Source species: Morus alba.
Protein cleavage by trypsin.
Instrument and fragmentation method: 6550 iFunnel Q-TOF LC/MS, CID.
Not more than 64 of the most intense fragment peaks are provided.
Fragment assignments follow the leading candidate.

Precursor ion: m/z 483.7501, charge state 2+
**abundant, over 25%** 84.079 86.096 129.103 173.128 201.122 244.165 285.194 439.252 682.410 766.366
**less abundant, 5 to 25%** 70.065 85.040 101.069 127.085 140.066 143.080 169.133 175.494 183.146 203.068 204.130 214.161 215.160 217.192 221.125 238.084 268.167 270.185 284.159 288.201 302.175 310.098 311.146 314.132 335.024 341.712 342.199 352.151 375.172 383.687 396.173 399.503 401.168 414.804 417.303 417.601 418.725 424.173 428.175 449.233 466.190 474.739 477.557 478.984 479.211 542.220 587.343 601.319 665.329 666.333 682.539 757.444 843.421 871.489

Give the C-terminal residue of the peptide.
Arginine (R).

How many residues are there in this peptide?
It has 8 residues.

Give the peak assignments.
288.20 (y2), 766.37 (y6), 383.69 (y6^2), 201.12 (b2), 449.23 (b4), 375.17 (y6-NH3^2), 284.16 (b3-H2O), 173.13 (a2), 474.74 (p-H2O^2), 86.10 (imm(L/I))

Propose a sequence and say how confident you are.
TVTFDDLR
Probability: 0.90
Other candidates: nothing close

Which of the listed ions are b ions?
b2 and b4.

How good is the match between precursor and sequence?
Calculated m/z: 483.7482; error: +4.0 ppm.

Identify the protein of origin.
Phospho-2-dehydro-3-deoxyheptonate aldolase (L484_019781, W9SI59, Morus notabilis), residues 483 to 490.